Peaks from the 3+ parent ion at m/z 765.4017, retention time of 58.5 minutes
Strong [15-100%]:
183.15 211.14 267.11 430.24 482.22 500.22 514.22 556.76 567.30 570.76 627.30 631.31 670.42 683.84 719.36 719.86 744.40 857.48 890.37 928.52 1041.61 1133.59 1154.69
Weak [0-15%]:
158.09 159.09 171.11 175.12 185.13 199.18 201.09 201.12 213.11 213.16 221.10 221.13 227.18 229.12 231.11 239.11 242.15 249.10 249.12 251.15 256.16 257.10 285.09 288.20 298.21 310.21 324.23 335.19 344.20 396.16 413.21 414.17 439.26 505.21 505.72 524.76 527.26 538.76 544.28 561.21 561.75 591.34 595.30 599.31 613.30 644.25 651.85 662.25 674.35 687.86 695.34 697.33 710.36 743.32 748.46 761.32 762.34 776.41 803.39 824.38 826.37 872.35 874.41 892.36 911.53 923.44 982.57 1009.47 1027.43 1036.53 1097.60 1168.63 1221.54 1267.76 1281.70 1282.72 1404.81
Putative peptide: HEFM[Oxidation]TVEHLLLALLSNPSAR
Posterior probability: 99%
PTMs: oxidation on M4 | Monoisotopic mass: 2293.1889 Da | Error: -2.4 ppm | Backbone bonds with an ion: 16 of 19 | Observed mass: 2293.183 Da
What each peak is:
  175.12 y1
  430.24 y4
  544.28 y5
  631.31 y6
  744.40 y7
  857.48 y8
  928.52 y9
  1041.61 y10
  1154.69 y11
  1267.76 y12
  267.11 b2
  414.17 b3
  561.21 b4
  662.25 b5
  761.32 b6
  890.37 b7
  1027.43 b8
  514.22 b8(2+)
  570.76 b9(2+)
  627.30 b10(2+)
  683.84 b11(2+)
  719.36 b12(2+)
  158.09 y1-NH3
  413.21 y4-NH3
  527.26 y5-NH3
  613.30 y6-H2O
  249.10 b2-H2O
  396.16 b3-H2O
  644.25 b5-H2O
  697.33 b6-CH4SO
  743.32 b6-H2O
  826.37 b7-CH4SO
  505.21 b8-H2O(2+)
  561.75 b9-H2O(2+)
  710.36 b12-H2O(2+)
  239.11 a2
  185.13 internal LA
  199.18 internal LL-CO
  201.12 internal TV
  227.18 internal LL
  229.12 internal VE
  251.15 internal HL
  298.21 internal LLA
  719.86 b12(2+)+i
Probable second peptide in the scan: FTIADAYLFTVLR (2+), giving b2 249.12, y2 288.20, y7 911.53, y8 982.57, y9 1097.60, y10 1168.63

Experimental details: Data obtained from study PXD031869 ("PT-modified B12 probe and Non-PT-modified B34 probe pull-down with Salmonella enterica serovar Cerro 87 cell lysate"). The sample was taken from Salmonella enterica subsp. enterica serovar Cerro. The sample: strain: Cerro 87; material: cell lysate pull-down; medium: LB; treatment: PT-modified DNA probe B12 pull-down. Proteins were digested with trypsin. The mass spectrometer was Q Exactive.